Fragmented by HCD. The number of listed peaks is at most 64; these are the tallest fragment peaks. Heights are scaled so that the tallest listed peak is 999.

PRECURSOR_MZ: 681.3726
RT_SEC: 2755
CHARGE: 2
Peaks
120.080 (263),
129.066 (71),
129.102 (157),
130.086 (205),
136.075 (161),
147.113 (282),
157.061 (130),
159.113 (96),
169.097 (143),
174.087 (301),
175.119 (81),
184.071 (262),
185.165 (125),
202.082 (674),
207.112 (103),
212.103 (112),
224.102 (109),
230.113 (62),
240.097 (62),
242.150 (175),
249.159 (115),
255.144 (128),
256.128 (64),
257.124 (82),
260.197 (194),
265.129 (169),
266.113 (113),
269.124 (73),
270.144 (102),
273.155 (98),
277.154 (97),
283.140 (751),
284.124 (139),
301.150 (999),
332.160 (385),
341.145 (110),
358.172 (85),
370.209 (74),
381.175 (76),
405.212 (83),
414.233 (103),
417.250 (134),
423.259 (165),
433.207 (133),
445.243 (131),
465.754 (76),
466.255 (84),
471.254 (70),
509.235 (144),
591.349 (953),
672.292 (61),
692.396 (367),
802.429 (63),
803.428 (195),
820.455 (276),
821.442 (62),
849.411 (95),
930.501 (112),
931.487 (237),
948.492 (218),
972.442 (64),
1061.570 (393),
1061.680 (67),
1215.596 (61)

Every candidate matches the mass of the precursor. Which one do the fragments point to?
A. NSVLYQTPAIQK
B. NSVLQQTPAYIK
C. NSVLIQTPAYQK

B - NSVLQQTPAYIK.

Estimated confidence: very high
Ion assignments: y1-H2O (129.102), y1-NH3 (130.086), Y immonium (136.075), y1 (147.113), PA internal (169.097), a2 (174.087), b2-H2O (184.071), b2 (202.082), QT-H2O internal (212.103), QT internal (230.113), LQ internal (242.150), YI-CO internal (249.159), QQ internal (257.124), y2 (260.197), TPA internal (270.144), a3 (273.155), YI internal (277.154), b3-H2O (283.140), b3-NH3 (284.124), b3 (301.150), PAY internal (332.160), QQT internal (358.172), LQQ internal (370.209), b4 (414.233), y3 (423.259), TPAY internal (433.207), PAYI internal (445.243), y8-H2O^2 (465.754), y8-H2O^2 M+1 (466.255), LQQT internal (471.254), y5 (591.349), y6 (692.396), y7-NH3 (803.428), y7 (820.455), y8-H2O (930.501), y8-NH3 (931.487)